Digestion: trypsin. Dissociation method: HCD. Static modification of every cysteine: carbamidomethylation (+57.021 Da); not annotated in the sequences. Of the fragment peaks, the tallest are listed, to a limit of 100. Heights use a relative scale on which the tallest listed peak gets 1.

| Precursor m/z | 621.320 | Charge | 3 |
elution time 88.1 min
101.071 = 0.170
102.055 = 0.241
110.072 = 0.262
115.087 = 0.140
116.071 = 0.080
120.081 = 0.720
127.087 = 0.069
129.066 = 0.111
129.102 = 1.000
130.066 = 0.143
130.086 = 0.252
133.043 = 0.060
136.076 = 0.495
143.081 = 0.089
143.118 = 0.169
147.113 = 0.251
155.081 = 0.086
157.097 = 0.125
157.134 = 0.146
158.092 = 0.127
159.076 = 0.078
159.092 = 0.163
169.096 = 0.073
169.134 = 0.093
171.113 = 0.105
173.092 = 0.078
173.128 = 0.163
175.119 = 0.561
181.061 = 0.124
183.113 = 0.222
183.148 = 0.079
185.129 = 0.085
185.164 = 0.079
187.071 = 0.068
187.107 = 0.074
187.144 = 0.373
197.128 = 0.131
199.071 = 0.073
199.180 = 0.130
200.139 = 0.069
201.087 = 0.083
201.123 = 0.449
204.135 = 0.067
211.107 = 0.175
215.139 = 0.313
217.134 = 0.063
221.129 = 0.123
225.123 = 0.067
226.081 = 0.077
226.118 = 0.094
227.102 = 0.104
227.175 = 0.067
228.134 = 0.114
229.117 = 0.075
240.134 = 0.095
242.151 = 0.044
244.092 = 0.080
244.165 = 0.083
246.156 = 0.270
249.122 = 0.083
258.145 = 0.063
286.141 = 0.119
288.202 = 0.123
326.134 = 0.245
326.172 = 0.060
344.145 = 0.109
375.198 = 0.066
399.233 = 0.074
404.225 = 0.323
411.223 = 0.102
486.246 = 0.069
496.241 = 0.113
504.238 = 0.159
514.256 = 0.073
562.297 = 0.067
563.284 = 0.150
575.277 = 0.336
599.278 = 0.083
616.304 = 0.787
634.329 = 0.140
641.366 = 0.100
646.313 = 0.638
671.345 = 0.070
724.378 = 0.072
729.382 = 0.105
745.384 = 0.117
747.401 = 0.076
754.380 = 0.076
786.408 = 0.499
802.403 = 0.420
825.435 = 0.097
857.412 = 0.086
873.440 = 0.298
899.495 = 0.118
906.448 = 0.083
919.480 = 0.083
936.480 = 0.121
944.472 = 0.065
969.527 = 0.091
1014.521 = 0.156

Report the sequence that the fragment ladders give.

The precursor sits at m/z 621.320 with charge 3+, so the neutral mass is 1860.938 Da.

Take water plus a proton (19.018) as the start and read the y series from the C-terminus:
y1 175.119: +156.101 = R
y2 246.156: +71.037 = A
y3 375.198: +129.042 = E
y4 504.238: +129.040 = E
y5 575.277: +71.039 = A
y6 646.313: +71.036 = A
y7 745.384: +99.071 = V
y8 802.403: +57.019 = G
y9 873.440: +71.037 = A
y10 944.472: +71.032 = A
MH+ - last y ion: 917.47 = a stretch that the mass alone does not identify

The b series is read from the N-terminus and starts from a proton (1.007):
b ion 157.097: +156.090 = possibly R, or G + V (order not shown)
b ion 399.233: +242.136 = possibly E + L/I, or K + N (order not shown)
b ion 562.297: +163.064 = Y

The complement of y 944.472 lies 356.18 from b 562.297: a stretch that the mass alone does not identify

Result: <156.090><242.136>Y<356.18>AAGVAAEEAR, incomplete where a mass is shown.

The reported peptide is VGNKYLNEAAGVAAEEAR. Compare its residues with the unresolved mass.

VG weighs 156.090, for the gap of 156.090.
NK weighs 242.138, for the gap of 242.136.
LNE weighs 356.170, for the gap of 356.18.
Calculated mass 1860.933 Da; observed 1860.938 Da.

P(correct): 0.99
Labelled peaks: 102.055 [imm E]; 129.102 [a2]; 136.076 [imm Y]; 157.097 [b2]; 158.092 [y1-NH3]; 175.119 [y1]; 228.134 [int AGV]; 242.151 [int VAA]; 246.156 [y2]; 375.198 [y3]; 399.233 [b4]; 486.246 [b9-H2O(2+)]; 504.238 [y4]; 562.297 [b5]; 575.277 [y5]; 646.313 [y6]; 671.345 [b14-NH3(2+)]; 745.384 [y7]; 802.403 [y8]; 873.440 [y9]; 944.472 [y10]